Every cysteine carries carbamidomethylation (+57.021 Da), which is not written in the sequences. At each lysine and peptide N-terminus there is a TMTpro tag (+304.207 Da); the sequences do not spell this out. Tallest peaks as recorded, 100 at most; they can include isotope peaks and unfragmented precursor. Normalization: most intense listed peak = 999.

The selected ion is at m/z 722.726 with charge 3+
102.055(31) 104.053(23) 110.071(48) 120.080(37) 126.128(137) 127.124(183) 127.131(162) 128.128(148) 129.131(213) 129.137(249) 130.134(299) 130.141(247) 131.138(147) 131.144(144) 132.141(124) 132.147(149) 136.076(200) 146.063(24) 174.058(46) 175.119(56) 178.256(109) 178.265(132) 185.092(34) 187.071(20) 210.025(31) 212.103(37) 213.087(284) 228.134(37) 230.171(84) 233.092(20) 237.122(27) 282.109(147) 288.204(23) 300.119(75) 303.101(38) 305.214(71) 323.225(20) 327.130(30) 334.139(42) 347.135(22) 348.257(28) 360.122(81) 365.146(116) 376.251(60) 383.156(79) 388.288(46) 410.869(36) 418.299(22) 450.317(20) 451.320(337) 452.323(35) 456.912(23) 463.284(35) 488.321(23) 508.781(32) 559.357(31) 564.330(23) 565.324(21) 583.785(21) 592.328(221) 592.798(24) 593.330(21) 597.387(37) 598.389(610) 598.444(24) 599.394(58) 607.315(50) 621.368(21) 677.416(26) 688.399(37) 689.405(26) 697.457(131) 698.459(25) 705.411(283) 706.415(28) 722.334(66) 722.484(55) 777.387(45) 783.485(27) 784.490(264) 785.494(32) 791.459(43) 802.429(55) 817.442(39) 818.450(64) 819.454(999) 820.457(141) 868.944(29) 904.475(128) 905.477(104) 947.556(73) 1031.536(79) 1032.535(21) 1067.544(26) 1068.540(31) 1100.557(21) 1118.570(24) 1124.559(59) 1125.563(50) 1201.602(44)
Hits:
* ASELNPDSTYSVFK (near certain)
Modified residues: only the fixed ones
Molecular formula: C85[13C]14H154N18[15N]4O31
Theoretical neutral mass: 2165.1501 Da
Backbone bonds with an ion: 12 of 13
From protein: Superkiller complex protein 3 (Skic3, F8VPK0)
Residues: 624-637
Residues the ladder does not order: P6-D7
Peaks accounted for: immonium E at 102.06; immonium F at 120.08; reporter ion at 126.13; reporter ion at 127.12; reporter ion at 127.13; reporter ion at 128.13; reporter ion at 129.13; reporter ion at 129.14; reporter ion at 130.13; reporter ion at 130.14; reporter ion at 131.14; reporter ion at 131.14; reporter ion at 132.14; reporter ion at 132.15; immonium Y at 136.08; int PD-CO at 185.09; int NP at 212.10; int PD at 213.09; int LN at 228.13; int PDS-H2O at 282.11; int PDS at 300.12; intact tag at 305.21; int NPD at 327.13; a1 at 348.26; b1 at 376.25; y1 at 451.32; y1 isotope at 452.32; b2 at 463.28; a3 at 564.33; b3 at 592.33; b3 isotope at 593.33; y2 at 598.39; y2 isotope at 599.39; a4 at 677.42; y3 at 697.46; y3 isotope at 698.46; b4 at 705.41; b4 isotope at 706.42; y4 at 784.49; y4 isotope at 785.49; a5 at 791.46; b5-NH3 at 802.43; b5 at 819.45; b5 isotope at 820.46; y5 at 947.56; b7 at 1031.54; b7 isotope at 1032.54; b8-H2O at 1100.56; b8 at 1118.57; b9-H2O at 1201.60

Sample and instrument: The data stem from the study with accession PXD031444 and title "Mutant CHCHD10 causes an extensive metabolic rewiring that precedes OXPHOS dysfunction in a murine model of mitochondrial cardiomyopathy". The sample comes from Mus musculus. The proteins were cleaved with trypsin. Instrument: Orbitrap Fusion Lumos (fragmentation by HCD).